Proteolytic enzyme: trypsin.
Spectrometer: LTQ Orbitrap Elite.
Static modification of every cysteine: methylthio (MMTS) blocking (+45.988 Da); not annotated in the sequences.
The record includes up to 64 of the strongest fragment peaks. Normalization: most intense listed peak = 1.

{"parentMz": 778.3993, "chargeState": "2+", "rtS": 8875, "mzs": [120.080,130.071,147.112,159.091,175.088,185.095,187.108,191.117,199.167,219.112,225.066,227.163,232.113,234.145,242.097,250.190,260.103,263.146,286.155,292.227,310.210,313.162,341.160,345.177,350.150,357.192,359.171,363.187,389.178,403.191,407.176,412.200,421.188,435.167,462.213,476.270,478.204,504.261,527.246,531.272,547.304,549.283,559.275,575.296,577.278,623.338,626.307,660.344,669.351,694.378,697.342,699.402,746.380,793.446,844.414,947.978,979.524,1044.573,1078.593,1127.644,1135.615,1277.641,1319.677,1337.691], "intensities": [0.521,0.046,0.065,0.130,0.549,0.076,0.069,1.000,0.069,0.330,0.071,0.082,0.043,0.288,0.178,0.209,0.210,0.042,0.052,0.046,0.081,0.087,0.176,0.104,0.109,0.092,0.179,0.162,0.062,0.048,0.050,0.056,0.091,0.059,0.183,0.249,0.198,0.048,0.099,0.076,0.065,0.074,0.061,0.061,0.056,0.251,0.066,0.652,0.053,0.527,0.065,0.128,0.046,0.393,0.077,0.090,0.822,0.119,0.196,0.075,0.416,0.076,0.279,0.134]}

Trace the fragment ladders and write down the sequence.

Precursor m/z 778.3993 at 2+ works out to 1554.784 Da neutral mass.

y series read C-terminus first; origin at water plus a proton (19.018):
y1 147.112: +128.094 = K
y2 234.145: +87.033 = S
y3 363.187: +129.042 = E
y4 476.270: +113.083 = L/I
y5 623.338: +147.068 = F
y6 694.378: +71.040 = A
y7 793.446: +99.068 = V
y8 979.524: +186.078 = W
y9 1078.593: +99.069 = V
y10 1135.615: +57.022 = G
y(n) 1337.691: +202.076 = a mass that would fit A + M, or D + S, or T + T
Final y -> MH+: 218.10 = a mass that would fit A + F

b series, N-terminal residue first, counted from a proton (1.007):
b2 219.112: +218.105 = a mass that would fit A + F
b(n) 421.188: +202.076 = a mass that would fit A + M, or D + S, or T + T
b(n) 478.204: +57.016 = G
b(n) 577.278: +99.074 = V

These singly charged ions give only part of the sequence: {218.105}{202.076}GVWVAFLESK. Each L may be isoleucine.

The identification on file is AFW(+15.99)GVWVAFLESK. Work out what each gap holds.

- AF: calculated 218.106, observed 218.105
- W(+15.99): calculated 202.074, observed 202.076
Calculated mass 1554.787 Da; observed 1554.784 Da.

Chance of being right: 0.90
Assignments:
120.080	immonium F
147.112	y1
159.091	immonium W
191.117	a2
219.112	b2
234.145	y2
260.103	internal W(+15.99)G
286.155	internal VW
345.177	y3-H2O
350.150	internal FW(+15.99)
357.192	internal WVA
359.171	internal W(+15.99)GV
363.187	y3
421.188	b3
476.270	y4
478.204	b4
504.261	internal WVAF
549.283	a5
577.278	b5
623.338	y5
660.344	y11-H2O++
669.351	y11++
694.378	y6
793.446	y7
844.414	b7-H2O
979.524	y8
1078.593	y9
1135.615	y10
1319.677	y11-H2O
1337.691	y11